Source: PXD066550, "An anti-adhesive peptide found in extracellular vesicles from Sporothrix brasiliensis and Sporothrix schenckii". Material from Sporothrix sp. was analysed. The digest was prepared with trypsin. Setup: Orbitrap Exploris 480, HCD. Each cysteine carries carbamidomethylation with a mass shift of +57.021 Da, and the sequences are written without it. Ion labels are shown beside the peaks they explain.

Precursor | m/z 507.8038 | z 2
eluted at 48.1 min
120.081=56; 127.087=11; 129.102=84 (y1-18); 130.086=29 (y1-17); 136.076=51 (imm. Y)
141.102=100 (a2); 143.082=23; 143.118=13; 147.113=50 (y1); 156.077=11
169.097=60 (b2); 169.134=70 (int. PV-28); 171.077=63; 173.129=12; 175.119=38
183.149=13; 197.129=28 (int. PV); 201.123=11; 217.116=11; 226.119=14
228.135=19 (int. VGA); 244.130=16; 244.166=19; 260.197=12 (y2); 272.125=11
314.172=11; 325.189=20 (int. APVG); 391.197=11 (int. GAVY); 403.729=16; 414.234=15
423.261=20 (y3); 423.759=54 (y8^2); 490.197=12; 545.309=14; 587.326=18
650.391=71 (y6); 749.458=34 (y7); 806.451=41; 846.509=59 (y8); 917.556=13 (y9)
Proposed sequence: PAPVGAVYLK (confidence 0.99)
Modifications: none; Chemical formula: C49H79N11O12; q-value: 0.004; Measured neutral mass: 1013.593 Da; Order not fixed by the main ion series: G5-V7